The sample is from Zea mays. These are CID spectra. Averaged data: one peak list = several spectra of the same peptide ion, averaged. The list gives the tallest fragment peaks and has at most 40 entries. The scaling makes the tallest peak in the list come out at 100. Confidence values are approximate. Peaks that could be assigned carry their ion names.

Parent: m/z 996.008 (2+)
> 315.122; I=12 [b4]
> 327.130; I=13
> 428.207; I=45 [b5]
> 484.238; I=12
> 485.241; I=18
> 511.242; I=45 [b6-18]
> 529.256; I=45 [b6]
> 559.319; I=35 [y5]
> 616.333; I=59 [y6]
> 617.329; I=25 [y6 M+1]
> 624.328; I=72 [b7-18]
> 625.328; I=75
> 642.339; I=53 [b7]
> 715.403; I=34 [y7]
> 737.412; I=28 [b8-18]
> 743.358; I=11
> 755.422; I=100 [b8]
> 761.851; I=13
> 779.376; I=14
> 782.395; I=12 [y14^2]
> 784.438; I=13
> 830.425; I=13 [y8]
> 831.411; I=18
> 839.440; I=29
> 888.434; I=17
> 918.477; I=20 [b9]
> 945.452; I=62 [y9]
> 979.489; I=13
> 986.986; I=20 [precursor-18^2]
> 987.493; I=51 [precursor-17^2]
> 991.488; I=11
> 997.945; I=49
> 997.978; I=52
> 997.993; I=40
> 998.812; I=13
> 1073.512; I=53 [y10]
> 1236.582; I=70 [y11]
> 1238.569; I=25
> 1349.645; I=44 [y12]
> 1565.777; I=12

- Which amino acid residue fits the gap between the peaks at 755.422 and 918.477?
  Delta = 163.055; match: tyrosine (Y) (residue mass 163.063).

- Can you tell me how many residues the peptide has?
  19 amino acid residues.

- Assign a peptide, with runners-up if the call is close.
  {"DAGALTILYQDDVGGLDVR": "99%"}

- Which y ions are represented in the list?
  y5, y6, y7, y8, y9, y10, y11, y12 and y14.

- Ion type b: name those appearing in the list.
  b4, b5, b6, b7, b8 and b9.

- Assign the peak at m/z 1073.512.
  m/z 1073.512 corresponds to y10, i.e. the last 10 residues (QDDVGGLDVR), charge 1+.